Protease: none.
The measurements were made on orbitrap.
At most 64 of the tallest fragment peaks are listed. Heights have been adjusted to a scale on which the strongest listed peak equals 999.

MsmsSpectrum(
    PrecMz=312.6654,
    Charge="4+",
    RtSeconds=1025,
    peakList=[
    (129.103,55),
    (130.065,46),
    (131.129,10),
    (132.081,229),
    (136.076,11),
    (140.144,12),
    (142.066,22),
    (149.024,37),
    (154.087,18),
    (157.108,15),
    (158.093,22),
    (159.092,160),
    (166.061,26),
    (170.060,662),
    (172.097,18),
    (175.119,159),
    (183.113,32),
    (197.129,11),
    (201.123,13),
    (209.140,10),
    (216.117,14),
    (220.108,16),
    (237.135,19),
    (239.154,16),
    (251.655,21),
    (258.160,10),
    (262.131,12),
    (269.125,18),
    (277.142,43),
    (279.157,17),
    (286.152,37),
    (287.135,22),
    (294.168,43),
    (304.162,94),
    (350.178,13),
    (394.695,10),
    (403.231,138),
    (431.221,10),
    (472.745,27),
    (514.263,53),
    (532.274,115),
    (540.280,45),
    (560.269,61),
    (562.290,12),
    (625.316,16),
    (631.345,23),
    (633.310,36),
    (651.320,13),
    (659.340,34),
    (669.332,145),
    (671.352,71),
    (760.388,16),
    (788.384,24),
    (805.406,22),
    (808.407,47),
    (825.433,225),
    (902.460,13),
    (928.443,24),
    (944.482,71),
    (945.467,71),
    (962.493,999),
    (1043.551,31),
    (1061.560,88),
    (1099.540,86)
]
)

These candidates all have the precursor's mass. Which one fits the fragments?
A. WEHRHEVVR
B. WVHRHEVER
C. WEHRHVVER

WVHRHEVER, candidate B.

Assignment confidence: 0.99
Fragment ions:
| m/z | ion |
|---|---|
| 962.493 | y7 |
| 825.433 | y6 |
| 159.092 | immonium W |
| 175.119 | y1 |
| 669.332 | y5 |
| 403.231 | y3 |
| 532.274 | y4 |
| 304.162 | y2 |
| 1061.560 | y8 |
| 944.482 | b7 |
| 945.467 | y7-17 |
| 560.269 | int. HRHE |
| 514.263 | y4-18 |
| 808.407 | y6-17 |
| 294.168 | int. HR |
| 286.152 | b2 |
| 1043.551 | y8-18 |
| 472.745 | b7^2 |
| 158.093 | y1-17 |
| 287.135 | y2-17 |
| 237.135 | int. VH |
| 157.108 | y1-18 |
| 350.178 | b5-17^2 |
| 651.320 | y5-18 |
| 562.290 | b4-17 |
| 209.140 | int. VH-28 |
| 258.160 | a2 |